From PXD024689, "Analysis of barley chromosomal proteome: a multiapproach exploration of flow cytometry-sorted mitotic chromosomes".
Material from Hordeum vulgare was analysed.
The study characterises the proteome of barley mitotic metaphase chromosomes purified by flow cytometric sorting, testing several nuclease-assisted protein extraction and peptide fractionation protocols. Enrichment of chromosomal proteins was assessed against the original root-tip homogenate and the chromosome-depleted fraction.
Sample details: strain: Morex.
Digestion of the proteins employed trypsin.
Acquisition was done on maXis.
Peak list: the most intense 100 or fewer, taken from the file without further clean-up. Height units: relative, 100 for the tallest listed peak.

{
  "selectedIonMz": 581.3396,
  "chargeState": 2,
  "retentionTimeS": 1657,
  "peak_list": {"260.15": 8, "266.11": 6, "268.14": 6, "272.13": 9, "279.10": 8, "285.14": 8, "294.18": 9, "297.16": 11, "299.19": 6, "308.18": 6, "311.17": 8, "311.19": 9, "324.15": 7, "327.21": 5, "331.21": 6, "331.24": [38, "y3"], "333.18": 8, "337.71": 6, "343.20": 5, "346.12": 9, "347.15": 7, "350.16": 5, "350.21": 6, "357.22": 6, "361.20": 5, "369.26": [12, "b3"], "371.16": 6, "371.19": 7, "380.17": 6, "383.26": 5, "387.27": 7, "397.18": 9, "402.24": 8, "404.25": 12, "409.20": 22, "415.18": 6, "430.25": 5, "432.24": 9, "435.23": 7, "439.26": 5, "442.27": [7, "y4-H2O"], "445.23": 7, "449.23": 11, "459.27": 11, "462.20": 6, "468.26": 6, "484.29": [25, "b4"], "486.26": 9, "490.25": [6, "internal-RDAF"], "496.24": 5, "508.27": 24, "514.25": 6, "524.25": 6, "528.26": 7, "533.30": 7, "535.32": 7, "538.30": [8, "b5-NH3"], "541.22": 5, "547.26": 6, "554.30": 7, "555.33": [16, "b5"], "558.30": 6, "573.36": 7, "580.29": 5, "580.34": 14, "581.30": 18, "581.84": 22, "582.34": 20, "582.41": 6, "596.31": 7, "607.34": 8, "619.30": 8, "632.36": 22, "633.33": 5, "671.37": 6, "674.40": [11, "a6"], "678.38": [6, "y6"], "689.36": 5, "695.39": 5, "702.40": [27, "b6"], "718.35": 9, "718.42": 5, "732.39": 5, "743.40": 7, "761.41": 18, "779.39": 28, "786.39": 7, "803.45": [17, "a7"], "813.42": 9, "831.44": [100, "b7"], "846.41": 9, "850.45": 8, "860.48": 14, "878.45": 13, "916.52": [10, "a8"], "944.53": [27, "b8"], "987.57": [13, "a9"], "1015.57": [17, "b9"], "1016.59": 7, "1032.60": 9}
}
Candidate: LVRDAFELAK
Posterior probability: 0.99
Formula: C53H88N14O15 | Monoisotopic mass: 1160.6554 Da | Intensity explained: 32% | From protein: AAA+ ATPase domain-containing protein (LOC123401345, A0A8I6Y5V6) | Residues: 262-271 | Taxon: Hordeum vulgare | Measured neutral mass: 1160.665 Da | Order not shown by the fragments: L1-R3